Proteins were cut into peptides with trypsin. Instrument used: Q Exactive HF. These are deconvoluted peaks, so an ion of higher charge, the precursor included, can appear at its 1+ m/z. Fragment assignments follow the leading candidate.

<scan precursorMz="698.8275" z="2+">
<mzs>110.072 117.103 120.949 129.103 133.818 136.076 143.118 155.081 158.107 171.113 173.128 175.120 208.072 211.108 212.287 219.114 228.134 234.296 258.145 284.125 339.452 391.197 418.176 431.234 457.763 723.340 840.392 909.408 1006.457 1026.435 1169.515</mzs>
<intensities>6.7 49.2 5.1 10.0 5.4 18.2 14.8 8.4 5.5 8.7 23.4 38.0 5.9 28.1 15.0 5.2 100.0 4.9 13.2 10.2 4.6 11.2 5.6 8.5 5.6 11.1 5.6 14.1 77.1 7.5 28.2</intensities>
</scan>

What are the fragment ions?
{"y1 +R": 175.12, "y4 +AAN": 431.23, "y6 +YE": 723.34, "y8 +GE": 909.41, "y9 +P": 1006.46, "y10 +Y": 1169.52, "b2 +VQ": 228.13, "b3 +Y": 391.20, "y7-NH3 2+": 418.18, "b2-NH3": 211.11, "internal PG": 155.08, "internal PGE": 284.13, "immonium Y": 136.08}

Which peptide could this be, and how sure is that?
VQYPGEYEAANR
Estimated confidence: 99%
Not ruled out: -

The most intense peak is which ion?
The peak at m/z 228.134 is assigned to b2, which represents the first 2 residues (VQ), charge 1+.

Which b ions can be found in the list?
b2 and b3.

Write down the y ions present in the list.
y1, y4, y6, y8, y9 and y10.